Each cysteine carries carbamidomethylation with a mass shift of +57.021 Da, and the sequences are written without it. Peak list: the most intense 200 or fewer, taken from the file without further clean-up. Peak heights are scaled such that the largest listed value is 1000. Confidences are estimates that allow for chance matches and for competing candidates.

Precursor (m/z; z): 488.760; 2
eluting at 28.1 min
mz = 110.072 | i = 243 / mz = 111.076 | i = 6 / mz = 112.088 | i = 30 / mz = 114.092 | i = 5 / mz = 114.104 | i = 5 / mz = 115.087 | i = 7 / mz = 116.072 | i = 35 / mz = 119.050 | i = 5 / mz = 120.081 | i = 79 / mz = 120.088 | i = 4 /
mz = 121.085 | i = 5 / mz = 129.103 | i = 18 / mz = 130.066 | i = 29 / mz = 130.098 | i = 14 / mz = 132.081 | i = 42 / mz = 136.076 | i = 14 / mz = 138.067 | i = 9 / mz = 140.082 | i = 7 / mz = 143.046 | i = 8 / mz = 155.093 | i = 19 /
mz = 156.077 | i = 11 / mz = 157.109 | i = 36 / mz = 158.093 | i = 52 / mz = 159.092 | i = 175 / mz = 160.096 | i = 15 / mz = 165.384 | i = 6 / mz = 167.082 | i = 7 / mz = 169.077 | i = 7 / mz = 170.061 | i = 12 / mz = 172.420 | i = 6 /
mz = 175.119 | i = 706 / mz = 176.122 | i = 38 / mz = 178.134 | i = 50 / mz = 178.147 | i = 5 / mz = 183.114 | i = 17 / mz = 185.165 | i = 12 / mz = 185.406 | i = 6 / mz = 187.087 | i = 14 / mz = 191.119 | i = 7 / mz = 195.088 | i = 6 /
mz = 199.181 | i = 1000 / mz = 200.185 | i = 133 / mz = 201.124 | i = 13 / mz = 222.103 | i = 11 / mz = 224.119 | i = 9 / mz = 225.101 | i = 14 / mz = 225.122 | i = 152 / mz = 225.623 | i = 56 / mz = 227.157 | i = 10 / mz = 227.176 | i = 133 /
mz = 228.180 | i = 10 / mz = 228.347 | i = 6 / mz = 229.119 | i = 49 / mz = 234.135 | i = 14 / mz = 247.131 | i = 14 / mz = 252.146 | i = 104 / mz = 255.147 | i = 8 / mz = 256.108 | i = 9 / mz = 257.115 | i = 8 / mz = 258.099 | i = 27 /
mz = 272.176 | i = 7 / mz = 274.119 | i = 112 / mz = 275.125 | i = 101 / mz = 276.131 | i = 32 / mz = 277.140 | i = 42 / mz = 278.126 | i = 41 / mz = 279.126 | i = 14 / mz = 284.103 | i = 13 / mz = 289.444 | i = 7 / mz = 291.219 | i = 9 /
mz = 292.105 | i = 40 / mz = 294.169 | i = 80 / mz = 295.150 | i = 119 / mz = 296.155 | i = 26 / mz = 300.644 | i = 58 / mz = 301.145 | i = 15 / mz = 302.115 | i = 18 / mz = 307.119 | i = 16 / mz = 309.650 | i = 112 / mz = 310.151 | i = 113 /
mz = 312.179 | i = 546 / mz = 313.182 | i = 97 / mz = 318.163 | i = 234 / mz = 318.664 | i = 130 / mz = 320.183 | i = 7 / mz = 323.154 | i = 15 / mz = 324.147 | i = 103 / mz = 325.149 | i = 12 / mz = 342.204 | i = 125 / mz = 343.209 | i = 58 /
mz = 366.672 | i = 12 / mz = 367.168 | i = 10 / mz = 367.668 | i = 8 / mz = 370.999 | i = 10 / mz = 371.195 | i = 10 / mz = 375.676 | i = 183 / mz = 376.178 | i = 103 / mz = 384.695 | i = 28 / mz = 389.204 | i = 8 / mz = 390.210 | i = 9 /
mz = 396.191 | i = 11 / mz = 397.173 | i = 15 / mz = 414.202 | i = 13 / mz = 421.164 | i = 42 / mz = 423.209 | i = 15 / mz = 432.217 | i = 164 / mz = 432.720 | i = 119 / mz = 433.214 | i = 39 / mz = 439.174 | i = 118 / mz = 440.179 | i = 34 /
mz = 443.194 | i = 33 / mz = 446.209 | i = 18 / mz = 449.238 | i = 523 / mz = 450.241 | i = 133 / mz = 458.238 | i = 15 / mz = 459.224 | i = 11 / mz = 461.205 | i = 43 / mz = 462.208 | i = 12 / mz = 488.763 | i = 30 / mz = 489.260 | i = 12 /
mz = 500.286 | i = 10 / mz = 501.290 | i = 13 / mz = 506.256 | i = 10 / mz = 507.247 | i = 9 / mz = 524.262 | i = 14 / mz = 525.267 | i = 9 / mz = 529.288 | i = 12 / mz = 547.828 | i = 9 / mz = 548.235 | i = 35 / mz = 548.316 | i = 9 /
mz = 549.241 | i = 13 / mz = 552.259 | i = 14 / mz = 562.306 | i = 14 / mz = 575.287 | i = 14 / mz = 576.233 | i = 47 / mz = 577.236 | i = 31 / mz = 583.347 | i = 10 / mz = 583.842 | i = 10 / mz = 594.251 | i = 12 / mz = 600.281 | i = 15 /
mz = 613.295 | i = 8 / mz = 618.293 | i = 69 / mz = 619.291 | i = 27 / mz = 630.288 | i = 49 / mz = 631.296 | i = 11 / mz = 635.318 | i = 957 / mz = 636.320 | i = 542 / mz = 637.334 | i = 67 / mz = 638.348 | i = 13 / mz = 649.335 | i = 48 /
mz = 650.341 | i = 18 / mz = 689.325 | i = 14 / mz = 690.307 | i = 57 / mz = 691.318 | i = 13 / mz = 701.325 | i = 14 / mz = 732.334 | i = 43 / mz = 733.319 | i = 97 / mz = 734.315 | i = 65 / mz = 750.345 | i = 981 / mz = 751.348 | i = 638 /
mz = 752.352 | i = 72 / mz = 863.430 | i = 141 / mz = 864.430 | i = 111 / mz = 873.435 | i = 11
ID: IIDWHHR
How sure: 99%
Chemical formula: C45H65N15O10
Matched intensity: 82%
Bond coverage: 6 of 6
Protein: NUAK family SNF1-like kinase 1 (NUAK1, O60285)
Organism: Homo sapiens
Measured neutral mass: 975.505 Da
Order not fixed by the main ion series: none
Annotation:
Imm-H: 110.072
Imm-H 13C: 111.076
Imm-R-NH3: 112.088
y1-H2O+: 157.109
y1-NH3+: 158.093
Imm-W: 159.092
Imm-W 13C: 160.096
y1+: 175.119
y1+ 13C: 176.122
a2+: 199.181
a2+ 13C: 200.185
int ID-CO: 201.124
b2+: 227.176
b2+ 13C: 228.180
int ID: 229.119
int HH-CO: 247.131
int DW-CO: 274.119
int HH: 275.125
int HH 13C: 276.131
y2-H2O+: 294.169
y2-NH3+: 295.150
y2-NH3+ 13C: 296.155
int DW: 302.115
y4-NH3++: 309.650
y2+: 312.179
y2+ 13C: 313.182
y4++: 318.163
y4++ 13C: 318.664
int WH: 324.147
int WH 13C: 325.149
b3+: 342.204
b3+ 13C: 343.209
y5-H2O++: 366.672
y5++: 375.676
y5++ 13C: 376.178
y6-H2O++: 423.209
y6++: 432.217
y6++ 13C: 432.720
int DWH: 439.174
int DWH 13C: 440.179
y3+: 449.238
y3+ 13C: 450.241
int WHH: 461.205
int WHH 13C: 462.208
precursor++: 488.763
precursor++ 13C: 489.260
int IDWH: 552.259
int DWHH: 576.233
int DWHH 13C: 577.236
y4-NH3+: 618.293
y4+: 635.318
y4+ 13C: 636.320
y5-H2O+: 732.334
y5-NH3+: 733.319
y5+: 750.345
y5+ 13C: 751.348
y5+ 13C2: 752.352
y6+: 863.430
y6+ 13C: 864.430

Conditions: Sample from Homo sapiens. The digest was prepared with trypsin. The data were collected using HCD fragmentation.